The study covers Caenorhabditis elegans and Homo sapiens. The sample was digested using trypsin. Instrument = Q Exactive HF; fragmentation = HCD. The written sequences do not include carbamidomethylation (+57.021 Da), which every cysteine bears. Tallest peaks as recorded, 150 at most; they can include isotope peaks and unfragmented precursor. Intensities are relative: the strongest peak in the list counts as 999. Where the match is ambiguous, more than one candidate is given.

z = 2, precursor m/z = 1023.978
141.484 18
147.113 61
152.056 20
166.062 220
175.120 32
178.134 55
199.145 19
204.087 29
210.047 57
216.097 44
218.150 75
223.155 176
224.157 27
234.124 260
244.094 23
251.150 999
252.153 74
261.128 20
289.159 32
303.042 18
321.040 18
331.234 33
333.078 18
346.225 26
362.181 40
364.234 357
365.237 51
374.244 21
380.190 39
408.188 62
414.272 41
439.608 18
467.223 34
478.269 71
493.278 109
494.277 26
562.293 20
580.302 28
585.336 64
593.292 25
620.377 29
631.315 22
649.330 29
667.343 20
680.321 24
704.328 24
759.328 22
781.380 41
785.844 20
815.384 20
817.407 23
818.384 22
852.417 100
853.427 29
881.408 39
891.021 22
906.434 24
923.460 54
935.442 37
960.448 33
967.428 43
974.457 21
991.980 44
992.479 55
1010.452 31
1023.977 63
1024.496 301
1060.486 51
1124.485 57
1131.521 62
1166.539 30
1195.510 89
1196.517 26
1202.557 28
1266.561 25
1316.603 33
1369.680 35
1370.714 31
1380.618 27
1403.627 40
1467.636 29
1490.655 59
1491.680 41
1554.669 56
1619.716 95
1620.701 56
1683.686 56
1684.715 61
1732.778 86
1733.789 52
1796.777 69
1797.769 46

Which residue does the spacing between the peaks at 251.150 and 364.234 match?
Peak-to-peak difference 113.084; matches leucine or isoleucine (L/I), residue mass 113.084.

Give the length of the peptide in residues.
Residue count: 19.

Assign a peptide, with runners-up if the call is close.
LHIESSNAANENSSDM[+15.9949]LAK
Probability: 0.99

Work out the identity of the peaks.
- 147.113: y1
- 216.097: internal NE-CO
- 218.150: y2
- 223.155: a2
- 224.157: a2 isotope
- 244.094: internal NE
- 251.150: b2
- 252.153: b2 isotope
- 261.128: internal M[+15.9949]L
- 331.234: y3
- 346.225: b3-H2O
- 362.181: internal HIE-H2O
- 364.234: b3
- 365.237: b3 isotope
- 380.190: internal HIE
- 414.272: y4-CH4SO
- 467.223: internal HIES
- 478.269: y4
- 493.278: b4
- 494.277: b4 isotope
- 562.293: b5-H2O
- 580.302: b5
- 593.292: y5
- 649.330: b6-H2O
- 667.343: b6
- 680.321: y6
- 781.380: b7
- 817.407: y8-CH4SO
- 852.417: b8
- 853.427: b8 isotope
- 881.408: y8
- 906.434: b9-NH3
- 923.460: b9
- 967.428: y18++
- 991.980: precursor-CH4SO++
- 992.479: precursor-CH4SO++ isotope
- 1010.452: y9
- 1023.977: precursor++
- 1060.486: y10-CH4SO
- 1124.485: y10
- 1131.521: y11-CH4SO
- 1166.539: b11
- 1195.510: y11
- 1196.517: y11 isotope
- 1202.557: y12-CH4SO
- 1266.561: y12
- 1316.603: y13-CH4SO
- 1380.618: y13
- 1467.636: y14
- 1554.669: y15
- 1619.716: y16-CH4SO
- 1683.686: y16
- 1796.777: y17
- 1797.769: y17 isotope

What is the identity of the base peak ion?
At m/z 251.150 the ion is b2, which denotes the first 2 residues (LH), charge 1+.

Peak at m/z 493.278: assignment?
The ion b4 gives the peak at m/z 493.278; it corresponds to the first 4 residues (LHIE), charge 1+.